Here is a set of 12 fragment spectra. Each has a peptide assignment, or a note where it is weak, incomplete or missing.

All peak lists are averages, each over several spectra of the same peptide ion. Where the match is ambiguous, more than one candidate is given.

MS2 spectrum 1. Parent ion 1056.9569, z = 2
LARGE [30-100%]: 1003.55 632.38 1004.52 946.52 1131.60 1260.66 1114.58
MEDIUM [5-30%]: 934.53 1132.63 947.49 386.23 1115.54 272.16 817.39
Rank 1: DSGGSASGSFEQGSNINDDIR
Conf.: highly likely
Also possible: n/a
PTMs: none
Molecular formula: C83H129N27O38
Peak labels: y5 = 632.38; y8 = 946.52; y9 = 1003.55; y10 = 1131.60; y11 = 1260.66; y10-NH3 = 1114.58; b5-H2O or y3-NH3 = 386.23; y8+i = 947.49; y9+i = 1004.52; y10-NH3+i = 1115.54; y10+i = 1132.63

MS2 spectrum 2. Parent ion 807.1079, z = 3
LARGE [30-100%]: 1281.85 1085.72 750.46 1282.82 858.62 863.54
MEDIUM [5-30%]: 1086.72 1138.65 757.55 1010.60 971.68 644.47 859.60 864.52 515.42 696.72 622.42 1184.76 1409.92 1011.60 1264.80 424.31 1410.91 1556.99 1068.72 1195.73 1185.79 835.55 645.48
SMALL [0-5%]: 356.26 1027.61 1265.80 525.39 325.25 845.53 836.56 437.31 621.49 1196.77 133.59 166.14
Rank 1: AHEAVNQLFQPVNLTLEQLVR
Conf.: almost certain
Also possible: n/a
PTMs: none
Molecular formula: C108H175N31O32
Peak labels: y4 = 515.42; y5 = 644.47; y6 = 757.55; y7 = 858.62; y8 = 971.68; y9 = 1085.72; y10 = 1184.76; y11 = 1281.85; y12 = 1409.92; y13 = 1556.99; b6 = 622.42; b7 = 750.46; b8 = 863.54; b9 = 1010.60; b10 = 1138.65; y9-NH3 = 1068.72; y11-NH3 = 1264.80; y12-H2O^2 = 696.72; b8-H2O = 845.53; y5+i = 645.48; y7+i = 859.60; b8+i = 864.52; b9+i = 1011.60; y9+i = 1086.72; y10+i = 1185.79; y11-NH3+i = 1265.80; y11+i = 1282.82; y12+i = 1410.91

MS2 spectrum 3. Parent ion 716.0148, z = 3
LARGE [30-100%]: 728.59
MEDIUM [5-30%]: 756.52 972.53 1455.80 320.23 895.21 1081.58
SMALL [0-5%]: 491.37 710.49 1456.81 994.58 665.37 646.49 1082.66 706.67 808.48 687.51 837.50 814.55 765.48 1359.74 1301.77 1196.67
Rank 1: EEVYGLPGSELTDHQGSSLK
Conf.: highly likely
Also possible: n/a
PTMs: none
Molecular formula: C92H144N24O35
Peak labels: y5 = 491.37; y7 = 756.52; y9 = 972.53; y12 = 1301.77; y14 = 1455.80; y14^2 = 728.59; y17^2 = 895.21; y11-H2O = 1196.67; y14+i = 1456.81

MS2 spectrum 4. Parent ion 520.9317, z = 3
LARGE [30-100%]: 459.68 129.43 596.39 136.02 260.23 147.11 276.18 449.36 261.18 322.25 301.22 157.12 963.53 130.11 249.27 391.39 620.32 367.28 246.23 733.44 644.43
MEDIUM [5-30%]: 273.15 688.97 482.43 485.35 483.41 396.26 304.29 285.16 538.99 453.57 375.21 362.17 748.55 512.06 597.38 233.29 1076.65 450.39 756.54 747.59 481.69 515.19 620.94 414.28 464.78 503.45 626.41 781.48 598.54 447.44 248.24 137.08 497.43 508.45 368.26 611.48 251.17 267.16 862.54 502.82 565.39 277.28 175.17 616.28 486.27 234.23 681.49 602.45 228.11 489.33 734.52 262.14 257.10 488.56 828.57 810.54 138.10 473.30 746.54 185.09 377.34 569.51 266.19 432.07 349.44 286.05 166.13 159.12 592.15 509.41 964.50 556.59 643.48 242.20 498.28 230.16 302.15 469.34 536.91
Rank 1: ALHYLTEHFSGGTK
Conf.: almost certain
Also possible: n/a
PTMs: none
Molecular formula: C71H105N19O21
Peak labels: y1 = 147.11; y2 = 248.24; y5 = 449.36; y6 = 596.39; y7 = 733.44; y7^2 = 367.28; y8 = 862.54; y8^2 = 432.07; y9 = 963.53; y9^2 = 482.43; y10 = 1076.65; y10^2 = 538.99; y11^2 = 620.32; y12^2 = 688.97; y12^3 = 459.68; b3 = 322.25; b4 = 485.35; b7 = 828.57; y1-NH3 = 130.11; b3-H2O = 304.29; b6-H2O = 681.49; a2 = 157.12; immonium Y = 136.02; y5+i = 450.39; y6+i = 597.38; y7+i = 734.52; y9+i = 964.50

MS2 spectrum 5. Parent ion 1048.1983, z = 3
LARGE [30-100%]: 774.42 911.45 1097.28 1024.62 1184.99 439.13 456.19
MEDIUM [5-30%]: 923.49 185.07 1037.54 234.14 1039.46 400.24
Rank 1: DVIGEVSHLSGYSFSAQNNIIHPSSVLGSK
Conf.: about even
Also possible: n/a
Peak labels: y2 = 234.14; y8 = 774.42; y9 = 911.45; y9^2 = 456.19; y10 = 1024.62; y21^2 = 1097.28; b10 = 1037.54; b22^2 = 1184.99

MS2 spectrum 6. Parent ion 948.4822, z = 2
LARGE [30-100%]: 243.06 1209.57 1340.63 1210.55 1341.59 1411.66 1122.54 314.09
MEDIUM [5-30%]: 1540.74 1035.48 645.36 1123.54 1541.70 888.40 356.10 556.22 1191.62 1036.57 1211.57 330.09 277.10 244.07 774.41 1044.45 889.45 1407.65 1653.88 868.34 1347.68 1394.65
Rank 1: EIIEAMSSFNERPIIF
Conf.: almost certain
Also possible: n/a
PTMs: none
Molecular formula: C86H134N20O26S
Peak labels: y5 = 645.36; y7 = 888.40; y8 = 1035.48; y9 = 1122.54; y10 = 1209.57; y11 = 1340.63; y12 = 1411.66; y13 = 1540.74; y14 = 1653.88; b2 = 243.06; b3 = 356.10; b5 = 556.22; b12 = 1407.65; y10-H2O = 1191.62; y12-NH3 = 1394.65; y6 or b7 = 774.41; y7+i = 889.45; y8+i = 1036.57; y9+i = 1123.54; y10+i = 1210.55; y11+i = 1341.59; y13+i = 1541.70

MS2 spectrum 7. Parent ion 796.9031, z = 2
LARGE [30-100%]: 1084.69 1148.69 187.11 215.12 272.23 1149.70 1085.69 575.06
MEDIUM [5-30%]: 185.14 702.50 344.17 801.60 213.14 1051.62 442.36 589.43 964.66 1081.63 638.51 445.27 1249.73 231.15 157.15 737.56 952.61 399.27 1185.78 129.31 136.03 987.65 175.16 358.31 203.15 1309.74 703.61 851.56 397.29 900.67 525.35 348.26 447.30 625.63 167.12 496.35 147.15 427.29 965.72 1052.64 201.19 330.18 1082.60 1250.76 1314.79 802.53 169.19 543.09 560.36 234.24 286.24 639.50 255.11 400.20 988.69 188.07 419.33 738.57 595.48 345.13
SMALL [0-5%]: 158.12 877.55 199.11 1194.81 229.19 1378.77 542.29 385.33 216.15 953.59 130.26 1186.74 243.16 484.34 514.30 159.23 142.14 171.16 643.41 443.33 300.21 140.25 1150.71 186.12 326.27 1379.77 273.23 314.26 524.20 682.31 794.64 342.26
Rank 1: DVETPSYVLM(ox)GIPR
Conf.: almost certain
Also possible: n/a
PTMs: oxidation on M10
Molecular formula: C70H113N17O23S
Peak labels: y1 = 175.16; y2 = 272.23; y3 = 385.33; y4 = 442.36; y5 = 589.43; y6 = 702.50; y7 = 801.60; y8 = 964.66; y9 = 1051.62; y10 = 1148.69; y10^2 = 575.06; y11 = 1249.73; y12 = 1378.77; b2 = 215.12; b3 = 344.17; b4 = 445.27; b5 = 542.29; y1-H2O = 157.15; b3-H2O = 326.27; b4-H2O = 427.29; a2 = 187.11; a5 = 514.30; immonium Y = 136.03; y4+i = 443.33; y6+i = 703.61; y7+i = 802.53; y8+i = 965.72; y9+i = 1052.64; y10+i = 1149.70; y11+i = 1250.76; y12+i = 1379.77

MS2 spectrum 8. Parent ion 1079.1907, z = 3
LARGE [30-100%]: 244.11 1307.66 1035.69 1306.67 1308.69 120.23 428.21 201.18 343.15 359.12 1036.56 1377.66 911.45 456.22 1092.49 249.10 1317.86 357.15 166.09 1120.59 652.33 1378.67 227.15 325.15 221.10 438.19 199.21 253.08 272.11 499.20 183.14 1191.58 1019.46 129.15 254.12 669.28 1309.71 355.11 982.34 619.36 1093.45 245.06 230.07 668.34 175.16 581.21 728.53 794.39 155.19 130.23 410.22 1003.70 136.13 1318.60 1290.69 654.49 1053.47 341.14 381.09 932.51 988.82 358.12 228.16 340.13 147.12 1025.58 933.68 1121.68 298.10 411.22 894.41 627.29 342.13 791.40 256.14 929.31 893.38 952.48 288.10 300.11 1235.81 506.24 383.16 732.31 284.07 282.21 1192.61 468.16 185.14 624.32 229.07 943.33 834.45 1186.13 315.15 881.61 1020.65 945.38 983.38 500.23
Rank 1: DHVTNGSTVAAM(ox)NSASVAEWATSLSLLFDPK
Conf.: highly likely
Also possible: n/a
PTMs: oxidation on M12
Molecular formula: C140H219N37O49S
Peak labels: y1 = 147.12; y2 = 244.11; y3 = 359.12; y4 = 506.24; y5 = 619.36; y6 = 732.31; y8 = 932.51; y9 = 1019.46; y10 = 1120.59; y11 = 1191.58; y12 = 1377.66; y20^2 = 1092.49; y25^2 = 1306.67; b2 = 253.08; b6 = 624.32; b9 = 911.45; b10 = 982.34; b11 = 1053.47; b10+i = 983.38; y9+i = 1020.65; y10+i = 1121.68; y11+i = 1192.61; y12+i = 1378.67

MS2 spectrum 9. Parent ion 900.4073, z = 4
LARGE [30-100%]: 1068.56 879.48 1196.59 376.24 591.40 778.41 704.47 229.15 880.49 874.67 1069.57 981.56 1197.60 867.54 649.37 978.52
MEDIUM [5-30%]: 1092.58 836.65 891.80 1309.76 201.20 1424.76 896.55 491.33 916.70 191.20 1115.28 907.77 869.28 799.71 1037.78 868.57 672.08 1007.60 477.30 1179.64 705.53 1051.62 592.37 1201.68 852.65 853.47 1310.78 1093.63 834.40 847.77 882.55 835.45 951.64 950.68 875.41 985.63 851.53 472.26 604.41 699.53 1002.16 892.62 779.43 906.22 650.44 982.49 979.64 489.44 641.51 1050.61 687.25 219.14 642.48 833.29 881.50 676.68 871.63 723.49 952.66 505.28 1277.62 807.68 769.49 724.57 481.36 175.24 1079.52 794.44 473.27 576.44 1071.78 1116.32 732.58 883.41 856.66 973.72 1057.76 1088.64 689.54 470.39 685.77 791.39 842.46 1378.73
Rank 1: AFFDVHDQEGSHPGGIHLEM(ox)TGQNVTEC(cam)IGGSR
Conf.: almost certain
Also possible: n/a
PTMs: oxidation on M20 and carbamidomethylation on C28
Molecular formula: C151H228N46O53S2
Peak labels: y1 = 175.24; y4 = 376.24; y5 = 489.44; y6 = 649.37; y7 = 778.41; y8 = 879.48; y9 = 978.52; y10 = 1092.58; y12 = 1277.62; y13 = 1378.73; y21^2 = 1115.28; b2 = 219.14; b15^2 = 791.39; b17^2 = 916.70; y5-NH3 = 472.26; b2-H2O = 201.20; a2 = 191.20; y6+i = 650.44; y7+i = 779.43; y8+i = 880.49; y9+i = 979.64; y10+i = 1093.63

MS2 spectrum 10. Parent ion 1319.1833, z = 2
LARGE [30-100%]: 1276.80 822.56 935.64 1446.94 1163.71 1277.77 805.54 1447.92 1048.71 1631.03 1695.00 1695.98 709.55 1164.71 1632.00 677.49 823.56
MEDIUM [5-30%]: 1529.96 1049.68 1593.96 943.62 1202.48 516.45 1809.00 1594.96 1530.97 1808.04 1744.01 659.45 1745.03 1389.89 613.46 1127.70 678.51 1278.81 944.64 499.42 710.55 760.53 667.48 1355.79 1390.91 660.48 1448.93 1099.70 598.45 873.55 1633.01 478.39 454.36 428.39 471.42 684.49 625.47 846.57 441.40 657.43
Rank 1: AYPLADAQLTM(ox)GILDIIQQAANYK
Conf.: almost certain
Also possible: n/a
PTMs: oxidation on M11
Molecular formula: C118H189N29O37S
Peak labels: y7 = 822.56; y8 = 935.64; y9 = 1048.71; y10 = 1163.71; y11 = 1276.80; y12 = 1389.89; y13 = 1446.94; y14 = 1593.96; y15 = 1695.00; y16 = 1808.04; y22^2 = 1202.48; b5 = 516.45; b9 = 943.62; y4-NH3 = 478.39; y6-NH3 = 677.49; y7-NH3 = 805.54; b6-H2O = 613.46; b7-H2O = 684.49; y6-NH3+i = 678.51; y7+i = 823.56; b9+i = 944.64; y9+i = 1049.68; y10+i = 1164.71; y11+i = 1277.77; y12+i = 1390.91; y13+i = 1447.92; y14+i = 1594.96; y15+i = 1695.98; y16+i = 1809.00

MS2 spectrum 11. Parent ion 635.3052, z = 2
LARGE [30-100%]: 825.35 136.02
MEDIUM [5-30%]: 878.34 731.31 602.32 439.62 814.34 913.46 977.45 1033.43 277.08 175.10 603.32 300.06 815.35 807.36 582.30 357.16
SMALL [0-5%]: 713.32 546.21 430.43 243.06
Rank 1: EYVM(ox)EEINVK
Conf.: highly likely
Also possible: n/a
PTMs: oxidation on M4
Molecular formula: C55H88N12O20S
Peak labels: y5 = 602.32; y6 = 731.31; y7 = 878.34; y7^2 = 439.62; y8 = 977.45; y6-H2O = 713.32; y6-H2O^2 = 357.16; immonium Y = 136.02; y5+i = 603.32

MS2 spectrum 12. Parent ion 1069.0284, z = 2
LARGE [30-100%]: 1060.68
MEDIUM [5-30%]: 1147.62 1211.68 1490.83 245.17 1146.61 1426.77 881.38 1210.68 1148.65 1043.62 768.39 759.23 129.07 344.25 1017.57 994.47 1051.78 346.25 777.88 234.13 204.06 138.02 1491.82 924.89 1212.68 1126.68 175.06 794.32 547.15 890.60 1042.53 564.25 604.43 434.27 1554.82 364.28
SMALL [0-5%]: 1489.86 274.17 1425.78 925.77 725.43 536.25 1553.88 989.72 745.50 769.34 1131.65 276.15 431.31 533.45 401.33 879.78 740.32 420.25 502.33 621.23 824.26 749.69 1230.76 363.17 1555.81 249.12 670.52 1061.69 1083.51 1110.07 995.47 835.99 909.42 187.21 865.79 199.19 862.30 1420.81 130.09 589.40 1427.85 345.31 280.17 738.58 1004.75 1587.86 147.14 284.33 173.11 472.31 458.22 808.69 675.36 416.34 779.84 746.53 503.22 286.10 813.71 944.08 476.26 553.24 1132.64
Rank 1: C(cam)EPGHGFILHVSQAALGESK
Conf.: almost certain
Also possible: n/a
PTMs: carbamidomethylation on C1
Molecular formula: C93H145N27O29S
Peak labels: y1 = 147.14; y2 = 234.13; y3 = 363.17; y4 = 420.25; y5 = 533.45; y6 = 604.43; y7 = 675.36; y9 = 890.60; y11 = 1126.68; y1-H2O = 129.07; y3-NH3 = 346.25; b7-NH3 = 768.39; b8-NH3 = 881.38; b15-NH3 = 1587.86; a5 = 553.24; b7-NH3+i = 769.34

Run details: Organism of origin: Zea mays. Method used for fragmentation: HCD. MS2 resolution: low (0.5 m/z tolerance).